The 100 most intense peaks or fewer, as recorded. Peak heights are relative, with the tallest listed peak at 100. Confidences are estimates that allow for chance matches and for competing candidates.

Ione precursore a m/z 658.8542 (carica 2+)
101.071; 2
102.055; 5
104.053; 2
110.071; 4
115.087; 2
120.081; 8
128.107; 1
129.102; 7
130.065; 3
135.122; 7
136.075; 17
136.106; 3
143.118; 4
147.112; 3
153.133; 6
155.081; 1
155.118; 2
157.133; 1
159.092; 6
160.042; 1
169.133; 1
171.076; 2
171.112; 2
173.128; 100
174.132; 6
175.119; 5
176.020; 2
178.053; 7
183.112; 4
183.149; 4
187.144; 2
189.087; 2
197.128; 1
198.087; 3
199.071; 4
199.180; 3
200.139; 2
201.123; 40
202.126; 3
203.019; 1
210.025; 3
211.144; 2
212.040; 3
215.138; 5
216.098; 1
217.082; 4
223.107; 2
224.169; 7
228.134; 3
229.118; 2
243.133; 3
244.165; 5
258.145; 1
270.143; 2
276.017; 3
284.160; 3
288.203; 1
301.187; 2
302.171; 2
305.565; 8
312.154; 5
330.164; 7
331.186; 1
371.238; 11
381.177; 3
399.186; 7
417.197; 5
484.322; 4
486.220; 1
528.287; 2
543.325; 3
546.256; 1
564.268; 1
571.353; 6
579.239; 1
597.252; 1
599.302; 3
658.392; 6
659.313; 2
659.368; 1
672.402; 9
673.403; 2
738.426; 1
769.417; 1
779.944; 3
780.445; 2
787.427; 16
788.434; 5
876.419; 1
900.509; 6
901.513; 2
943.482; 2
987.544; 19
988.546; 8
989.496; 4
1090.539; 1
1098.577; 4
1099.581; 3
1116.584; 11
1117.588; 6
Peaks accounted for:
| m/z | ion |
|---|---|
| 153.133 | y1 |
| 224.169 | y2 |
| 371.238 | y3 |
| 484.322 | y4 |
| 571.353 | y5 |
| 672.402 | y6 |
| 787.427 | y7 |
| 900.509 | y8 |
| 987.544 | y9 |
| 1116.584 | y10 |
| 201.123 | b2 |
| 330.164 | b3 |
| 417.197 | b4 |
| 135.122 | y1-H2O |
| 136.106 | y1-NH3 |
| 769.417 | y7-H2O |
| 1098.577 | y10-H2O |
| 183.112 | b2-H2O |
| 312.154 | b3-H2O |
| 399.186 | b4-H2O |
| 173.128 | a2 |
| 302.171 | a3 |
| 171.076 | internal-TS-H2O |
| 189.087 | internal-TS |
| 199.071 | internal-ES-H2O |
| 215.138 | internal-LE-CO |
| 217.082 | internal-ES |
| 229.118 | internal-LD |
| 243.133 | internal-LE |
| 102.055 | immonium E |
| 120.081 | immonium F |
| 174.132 | a2+i |
| 202.126 | b2+i |
| 673.403 | y6+i |
| 788.434 | y7+i |
| 901.513 | y8+i |
| 988.546 | y9+i |
| 1099.581 | y10-H2O+i |
| 1117.588 | y10+i |
Candidates: {"SLESLDTSLFAK[Label:13C(6)]": 0.99}
Mass error: -2.1 ppm; Bonds covered: 10 of 11; Observed mass: 1315.694 Da

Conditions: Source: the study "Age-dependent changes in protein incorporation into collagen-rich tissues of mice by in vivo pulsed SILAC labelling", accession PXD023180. Material from Mus musculus was analysed. The sample: treatment: pulsed SILAC heavy lysine diet. The protease used was trypsin. Which fragmentation method? HCD.